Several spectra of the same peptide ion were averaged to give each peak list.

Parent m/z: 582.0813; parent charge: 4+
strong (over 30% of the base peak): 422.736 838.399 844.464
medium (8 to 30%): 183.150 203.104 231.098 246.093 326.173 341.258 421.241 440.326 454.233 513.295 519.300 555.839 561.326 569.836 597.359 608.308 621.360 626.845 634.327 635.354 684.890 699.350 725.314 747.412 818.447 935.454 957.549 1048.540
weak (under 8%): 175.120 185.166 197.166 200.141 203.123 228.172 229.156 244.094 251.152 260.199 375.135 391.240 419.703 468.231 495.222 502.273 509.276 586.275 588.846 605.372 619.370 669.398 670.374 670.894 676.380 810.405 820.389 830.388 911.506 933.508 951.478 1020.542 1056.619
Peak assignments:
y2+ +LK 260.199
y3+ +M 391.240
y4+ +Q 519.300
y5+ +D 634.327
y6+ +L 747.412
y7+ +P 844.464
y7++ 422.736
y8+ +L 957.549
y9+ +V 1056.619
b2+ +KV 228.172
b3+ +L 341.258
b4+ +V 440.326
b6+ +ND 669.398
b10++ 513.295
b11++ +L 569.836
b12++ +M 635.354
b13++ +V 684.890
y4-NH3+ 502.273
b11-NH3++ 561.326
b12-NH3++ 626.845
b13-NH3++ 676.380
internal DQ 244.094
internal PLD 326.173
internal DQM 375.135
internal PLDQ 454.233
Call: KVLVNDKGGNLMVLPLDQMLK - confident
PTMs: none; Calculated monoisotopic mass: 2324.2960 Da; Bonds covered: 14 of 20; Protein's organism: Escherichia coli; Order taken from the database: K1-V2, N5-D6, K7-N10, L20-K21

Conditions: Sample species: Escherichia coli. Note that fragmentation was by HCD.